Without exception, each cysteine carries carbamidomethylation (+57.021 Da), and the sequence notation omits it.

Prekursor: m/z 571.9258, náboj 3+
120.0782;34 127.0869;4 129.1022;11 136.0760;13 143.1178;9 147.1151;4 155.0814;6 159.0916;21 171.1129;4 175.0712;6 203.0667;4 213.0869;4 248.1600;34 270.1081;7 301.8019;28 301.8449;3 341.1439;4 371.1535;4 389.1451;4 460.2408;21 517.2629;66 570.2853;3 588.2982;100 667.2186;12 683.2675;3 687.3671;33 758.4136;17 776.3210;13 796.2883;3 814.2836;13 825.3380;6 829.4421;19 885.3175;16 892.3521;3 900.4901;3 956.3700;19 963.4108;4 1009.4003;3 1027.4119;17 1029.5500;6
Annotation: 120.0782 [immonium F]; 127.0869 [int GP-28]; 129.1022 [y1-18]; 143.1178 [int AV-28]; 147.1151 [y1]; 155.0814 [int GP]; 159.0916 [immonium W]; 171.1129 [int AV]; 175.0712 [a2]; 203.0667 [b2]; 213.0869 [int PD]; 248.1600 [y2]; 270.1081 [int GPD]; 341.1439 [int AGPD]; 371.1535 [int GPDT]; 389.1451 [b3]; 460.2408 [y4]; 517.2629 [y5]; 570.2853 [y6-18]; 588.2982 [y6]; 667.2186 [b5]; 687.3671 [y7]; 758.4136 [y8]; 796.2883 [b6-18]; 814.2836 [b6]; 829.4421 [y9]; 885.3175 [b7]; 900.4901 [y10]; 956.3700 [b8]; 1009.4003 [b9-18]; 1027.4119 [b9]; 1029.5500 [y11-18]
ID: SDWM[+15.9949]MFAAAVAGPDTK (confidence 0.50); alternatively SDWMM[+15.9949]FAAAVAGPDTK (confidence 0.45)
The doubt is over which residue is modified.

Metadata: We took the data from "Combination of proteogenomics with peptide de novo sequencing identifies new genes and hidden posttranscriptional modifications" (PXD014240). Organism(s): Sordaria macrospora. Recorded for this sample: strain: R19027 (wild type); genotype: wild type; genome: PRJNA391581; material: mycelium; time: 7 days; medium: BMM liquid medium; method: trypsin digestion, pH 8. Proteins were cut into peptides with trypsin.